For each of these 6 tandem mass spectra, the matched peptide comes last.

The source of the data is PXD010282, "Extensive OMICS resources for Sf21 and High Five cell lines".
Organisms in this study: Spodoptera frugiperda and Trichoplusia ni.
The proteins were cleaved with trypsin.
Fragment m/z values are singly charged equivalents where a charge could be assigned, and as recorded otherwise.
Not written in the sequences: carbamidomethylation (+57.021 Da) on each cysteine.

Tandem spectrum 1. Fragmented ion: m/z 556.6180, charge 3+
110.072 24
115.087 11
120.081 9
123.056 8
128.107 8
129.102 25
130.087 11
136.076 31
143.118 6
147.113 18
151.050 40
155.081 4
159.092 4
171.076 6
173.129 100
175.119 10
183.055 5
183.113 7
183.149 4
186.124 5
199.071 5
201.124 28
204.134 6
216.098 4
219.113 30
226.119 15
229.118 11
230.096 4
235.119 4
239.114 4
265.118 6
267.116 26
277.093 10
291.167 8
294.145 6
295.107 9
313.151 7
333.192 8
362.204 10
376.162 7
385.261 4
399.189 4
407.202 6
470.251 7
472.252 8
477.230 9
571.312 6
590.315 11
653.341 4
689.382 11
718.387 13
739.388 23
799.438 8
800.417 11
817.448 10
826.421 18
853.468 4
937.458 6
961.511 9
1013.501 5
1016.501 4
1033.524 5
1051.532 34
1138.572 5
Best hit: TVLDTSPQSPATHWK, confident
Theoretical neutral mass: 1666.8315 Da
Residues whose order the peaks leave open: T1-V2, L3-T5, P7-Q8, P10-T12
What each peak is:
110.072 immonium H
129.102 y1-H2O
130.087 y1-NH3
147.113 y1
159.092 immonium W
173.129 a2
183.113 b2-H2O
201.124 b2
313.151 internal-SPQ
333.192 y2
407.202 internal-PATH
470.251 y3
739.388 y6
826.421 y7
937.458 y8-NH3
1033.524 y9-H2O
1051.532 y9
1138.572 y10

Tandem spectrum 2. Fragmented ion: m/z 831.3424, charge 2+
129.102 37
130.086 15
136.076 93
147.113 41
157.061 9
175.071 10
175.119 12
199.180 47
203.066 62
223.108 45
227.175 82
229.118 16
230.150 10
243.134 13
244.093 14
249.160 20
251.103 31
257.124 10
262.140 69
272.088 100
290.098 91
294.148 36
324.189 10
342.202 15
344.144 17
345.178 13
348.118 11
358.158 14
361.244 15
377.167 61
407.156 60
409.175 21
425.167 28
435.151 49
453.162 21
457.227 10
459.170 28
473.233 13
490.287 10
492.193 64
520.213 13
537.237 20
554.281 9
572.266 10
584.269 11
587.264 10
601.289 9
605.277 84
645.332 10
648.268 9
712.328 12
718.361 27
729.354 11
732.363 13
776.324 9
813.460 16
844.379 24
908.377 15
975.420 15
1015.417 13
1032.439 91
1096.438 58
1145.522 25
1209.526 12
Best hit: SDSYIGMDQQQDM(ox)K, confident
Theoretical neutral mass: 1660.6709 Da
Organism: Spodoptera frugiperda
Residues whose order the peaks leave open: S1-D2, D8-Q10
What each peak is:
129.102 y1-H2O
130.086 y1-NH3
136.076 immonium Y
147.113 y1
175.071 a2
203.066 b2
223.108 internal-SY-CO
230.150 y2-CH4SO
244.093 internal-DQ
251.103 internal-SY
257.124 internal-QQ
272.088 b3-H2O
290.098 b3
294.148 y2
345.178 y3-CH4SO
409.175 y3
425.167 a4
435.151 b4-H2O
453.162 b4
473.233 y4-CH4SO
520.213 y8²⁺
537.237 y4
601.289 y5-CH4SO
648.268 y5-NH3
729.354 y6-CH4SO
776.324 y6-NH3
844.379 y7-CH4SO
908.377 y7
975.420 y8-CH4SO
1032.439 y9-CH4SO
1096.438 y9
1145.522 y10-CH4SO
1209.526 y10

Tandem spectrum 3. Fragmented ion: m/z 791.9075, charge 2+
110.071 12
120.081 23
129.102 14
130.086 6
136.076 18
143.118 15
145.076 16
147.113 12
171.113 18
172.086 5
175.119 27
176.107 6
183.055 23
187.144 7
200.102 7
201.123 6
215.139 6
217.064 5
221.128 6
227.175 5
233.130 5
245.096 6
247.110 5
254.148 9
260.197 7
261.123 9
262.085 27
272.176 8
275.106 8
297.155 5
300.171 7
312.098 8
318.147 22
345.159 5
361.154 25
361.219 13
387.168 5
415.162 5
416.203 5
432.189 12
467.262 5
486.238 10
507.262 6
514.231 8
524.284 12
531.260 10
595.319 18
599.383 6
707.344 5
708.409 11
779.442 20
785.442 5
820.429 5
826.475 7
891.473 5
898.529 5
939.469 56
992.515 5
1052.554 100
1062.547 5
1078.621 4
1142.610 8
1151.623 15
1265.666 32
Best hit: AVM(ox)NVLCALAYSVR, confident
Theoretical neutral mass: 1581.8007 Da
Residues whose order the peaks leave open: A1-V2, S12-V13
What each peak is:
136.076 immonium Y
143.118 a2
171.113 b2
175.119 y1
247.110 internal-VM(ox)
254.148 b3-CH4SO
262.085 internal-M(ox)N
318.147 b3
345.159 internal-LCA
361.154 internal-VM(ox)N
361.219 y3
415.162 b4-NH3
432.189 b4
467.262 b5-CH4SO
514.231 b5-NH3
524.284 y4
531.260 b5
595.319 y5
708.409 y6
779.442 y7
939.469 y8
1052.554 y9
1151.623 y10
1265.666 y11

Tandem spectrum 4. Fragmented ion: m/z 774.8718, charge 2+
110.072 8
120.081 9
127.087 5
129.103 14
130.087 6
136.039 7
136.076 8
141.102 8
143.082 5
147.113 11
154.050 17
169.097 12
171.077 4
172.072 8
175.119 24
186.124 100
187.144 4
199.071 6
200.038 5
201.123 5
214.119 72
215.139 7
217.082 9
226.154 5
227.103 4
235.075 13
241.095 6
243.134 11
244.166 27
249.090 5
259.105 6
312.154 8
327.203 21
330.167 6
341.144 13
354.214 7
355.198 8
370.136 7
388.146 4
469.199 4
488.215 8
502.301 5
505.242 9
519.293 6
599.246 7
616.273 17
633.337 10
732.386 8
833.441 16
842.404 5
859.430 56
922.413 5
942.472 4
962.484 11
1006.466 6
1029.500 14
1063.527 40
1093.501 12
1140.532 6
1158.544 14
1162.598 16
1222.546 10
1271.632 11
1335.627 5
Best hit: NVIESM(ox)PENFQPK, confident
Theoretical neutral mass: 1547.7290 Da
Residues whose order the peaks leave open: N1-V2, P7-E8, F10-Q11
What each peak is:
120.081 immonium F
129.103 y1-H2O
130.087 y1-NH3
147.113 y1
186.124 a2
199.071 internal-ES-H2O
214.119 b2
215.139 internal-IE-CO
217.082 internal-ES
226.154 y2-H2O
227.103 internal-PE
235.075 internal-SM(ox)
243.134 internal-IE
244.166 y2
312.154 internal-IES-H2O
327.203 b3
330.167 internal-IES
341.144 internal-PEN
354.214 y3-H2O
355.198 y3-NH3
488.215 internal-PENF
519.293 y4
616.273 internal-PENFQ
633.337 y5
842.404 y7-NH3
859.430 y7
942.472 y8-CH4SO
1006.466 y8
1029.500 y9-CH4SO
1093.501 y9
1158.544 y10-CH4SO
1222.546 y10
1271.632 y11-CH4SO
1335.627 y11

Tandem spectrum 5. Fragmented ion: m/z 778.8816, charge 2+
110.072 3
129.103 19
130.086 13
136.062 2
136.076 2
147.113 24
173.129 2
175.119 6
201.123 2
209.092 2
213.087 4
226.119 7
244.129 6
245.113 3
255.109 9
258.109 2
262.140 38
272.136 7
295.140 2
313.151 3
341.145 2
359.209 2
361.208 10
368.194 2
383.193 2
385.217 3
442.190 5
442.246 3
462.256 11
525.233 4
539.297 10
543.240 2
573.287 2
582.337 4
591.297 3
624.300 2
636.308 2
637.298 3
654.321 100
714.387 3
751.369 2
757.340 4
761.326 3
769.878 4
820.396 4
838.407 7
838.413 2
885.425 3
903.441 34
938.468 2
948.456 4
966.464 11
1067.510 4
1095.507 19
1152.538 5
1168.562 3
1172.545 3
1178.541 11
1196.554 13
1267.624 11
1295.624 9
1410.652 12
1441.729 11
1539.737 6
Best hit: DRLGPDPSQETVDK, confident
Theoretical neutral mass: 1555.7478 Da
Organism: Spodoptera frugiperda
Residues whose order the peaks leave open: none
What each peak is:
129.103 y1-H2O
130.086 y1-NH3
147.113 y1
173.129 internal-TV-CO
201.123 internal-TV
213.087 internal-PD
244.129 y2-H2O
245.113 y2-NH3
255.109 b2-NH3
258.109 internal-QE
262.140 y2
272.136 b2
295.140 internal-PSQ-H2O
313.151 internal-PSQ
361.208 y3
368.194 b3-NH3
383.193 internal-LGPD
385.217 b3
442.190 internal-PSQE
442.246 b4
462.256 y4
525.233 internal-PDPSQ
539.297 b5
543.240 internal-PSQET
573.287 y5-H2O
591.297 y5
636.308 b6-H2O
637.298 b6-NH3
654.321 b6
751.369 b7
769.878 p-H2O²⁺
820.396 b8-H2O
838.407 b8
885.425 y8-H2O
903.441 y8
938.468 a9
948.456 b9-H2O
966.464 b9
1067.510 a10
1095.507 b10
1168.562 a11
1172.545 y11
1178.541 b11-H2O
1196.554 b11
1267.624 y12-H2O
1295.624 b12
1410.652 b13
1441.729 y13

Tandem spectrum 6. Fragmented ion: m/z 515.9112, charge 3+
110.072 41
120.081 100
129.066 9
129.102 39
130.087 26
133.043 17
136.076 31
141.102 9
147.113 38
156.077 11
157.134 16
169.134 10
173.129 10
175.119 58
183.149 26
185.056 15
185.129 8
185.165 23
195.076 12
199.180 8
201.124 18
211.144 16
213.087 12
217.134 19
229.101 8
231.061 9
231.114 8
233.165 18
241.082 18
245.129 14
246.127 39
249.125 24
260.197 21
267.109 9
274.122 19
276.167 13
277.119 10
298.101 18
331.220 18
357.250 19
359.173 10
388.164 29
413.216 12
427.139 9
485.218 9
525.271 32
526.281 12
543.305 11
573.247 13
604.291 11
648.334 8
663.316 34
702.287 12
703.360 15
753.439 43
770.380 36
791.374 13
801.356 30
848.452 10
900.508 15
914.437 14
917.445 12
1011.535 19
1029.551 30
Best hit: CLNPFIVECHEK, confident
Theoretical neutral mass: 1544.7116 Da
Residues whose order the peaks leave open: C1-L2, H10-E11
What each peak is:
110.072 immonium H
120.081 immonium F
129.102 y1-H2O
130.087 y1-NH3
133.043 a1
147.113 y1
246.127 a2
274.122 b2
359.173 internal-NPF
388.164 b3
413.216 y3
427.139 internal-ECH
485.218 b4
573.247 y4
702.287 y5
801.356 y6
914.437 y7